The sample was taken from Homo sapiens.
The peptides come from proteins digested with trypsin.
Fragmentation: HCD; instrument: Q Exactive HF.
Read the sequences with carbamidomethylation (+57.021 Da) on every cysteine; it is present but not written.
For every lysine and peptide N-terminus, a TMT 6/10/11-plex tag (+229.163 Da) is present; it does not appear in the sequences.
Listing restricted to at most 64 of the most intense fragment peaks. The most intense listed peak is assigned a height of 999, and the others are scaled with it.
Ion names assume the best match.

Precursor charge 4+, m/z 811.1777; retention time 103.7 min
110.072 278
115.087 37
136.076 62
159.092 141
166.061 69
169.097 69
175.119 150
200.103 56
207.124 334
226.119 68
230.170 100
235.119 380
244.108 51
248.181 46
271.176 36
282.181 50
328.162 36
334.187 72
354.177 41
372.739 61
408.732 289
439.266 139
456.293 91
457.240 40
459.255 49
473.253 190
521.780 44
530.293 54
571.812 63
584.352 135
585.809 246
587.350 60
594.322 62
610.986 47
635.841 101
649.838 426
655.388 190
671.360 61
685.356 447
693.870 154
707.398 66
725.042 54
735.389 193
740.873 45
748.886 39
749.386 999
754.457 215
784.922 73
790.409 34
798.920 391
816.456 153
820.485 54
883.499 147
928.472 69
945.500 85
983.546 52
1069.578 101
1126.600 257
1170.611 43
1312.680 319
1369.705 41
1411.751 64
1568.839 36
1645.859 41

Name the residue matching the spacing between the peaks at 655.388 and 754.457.
It works out to 99.069, which fits valine (V) (residue mass 99.068).

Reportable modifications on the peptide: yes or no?
No, none.

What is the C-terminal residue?
Arginine, symbol R.

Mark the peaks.
110.07 immonium H | 159.09 immonium W | 169.10 internal-AP | 175.12 y1 | 200.10 internal-QA | 207.12 internal-PH-CO | 226.12 internal-PQ | 230.17 whole tag | 235.12 internal-PH | 244.11 internal-WG | 271.18 y2-NH3 | 282.18 internal-PAL | 328.16 internal-QQA | 334.19 internal-VPH | 354.18 internal-PQQ | 408.73 b5++ | 439.27 y4-NH3 | 456.29 y4 | 473.25 b6++ | 521.78 b7++ | 584.35 y6 | 585.81 b8++ | 587.35 b3-NH3 | 610.99 b14+++ | 649.84 b9++ | 655.39 y7 | 685.36 b10++ | 725.04 b17+++ | 740.87 b11-NH3++ | 749.39 b11++ | 754.46 y8 | 790.41 b12-NH3++ | 798.92 b12++ | 816.46 b5 | 883.50 y9 | 928.47 b6-NH3 | 945.50 b6 | 1069.58 y10 | 1126.60 y11 | 1170.61 b8 | 1312.68 y12 | 1369.71 b10 | 1411.75 y13 | 1645.86 y15

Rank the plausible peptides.
FRAPDEPQQAQVPHVWGWEVAGAPALR
How sure: very strong, 99%

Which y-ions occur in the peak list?
y1, y4, y6, y7, y8, y9, y10, y11, y12, y13 and y15.

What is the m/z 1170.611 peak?
m/z 1170.611: b8, the first 8 residues (FRAPDEPQ), charge 1+.